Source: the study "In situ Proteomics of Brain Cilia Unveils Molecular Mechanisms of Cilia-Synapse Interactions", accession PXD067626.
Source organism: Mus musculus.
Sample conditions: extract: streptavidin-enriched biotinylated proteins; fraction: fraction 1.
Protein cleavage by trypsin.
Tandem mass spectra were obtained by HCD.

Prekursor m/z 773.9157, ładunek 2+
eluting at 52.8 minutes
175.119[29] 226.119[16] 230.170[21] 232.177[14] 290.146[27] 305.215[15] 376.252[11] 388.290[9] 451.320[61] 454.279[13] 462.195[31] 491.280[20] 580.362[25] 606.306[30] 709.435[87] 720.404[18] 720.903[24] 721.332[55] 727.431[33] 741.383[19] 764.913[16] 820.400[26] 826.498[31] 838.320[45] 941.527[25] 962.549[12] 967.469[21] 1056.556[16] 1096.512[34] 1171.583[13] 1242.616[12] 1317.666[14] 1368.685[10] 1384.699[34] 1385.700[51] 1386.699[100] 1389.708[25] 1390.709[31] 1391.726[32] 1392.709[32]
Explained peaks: 451.32: y1+, 580.36: y2+, 727.43: y3+, 826.50: y4+, 941.53: y5+, 1056.56: y6+, 1171.58: y7+, 376.25: b1+, 491.28: b2+, 606.31: b3+, 721.33: b4+, 820.40: b5+, 967.47: b6+, 1096.51: b7+, 764.91: p-H2O++, 305.22: cleaved tag
Peptide: [TMTpro]-ADDDVFEK[TMTpro]
Confidence in the match: 0.99
PTMs: a TMTpro tag on the N-terminus and a TMTpro tag on K8
Chemical formula: C56[13C]14H109N11[15N]4O23
Calculated monoisotopic mass: 1545.8172 Da
Error: -0.2 ppm
Explained intensity: 38%
Bond coverage: 7 of 7
Taxon: Mus musculus
Observed mass: 1545.817 Da
Order not shown by the fragments: none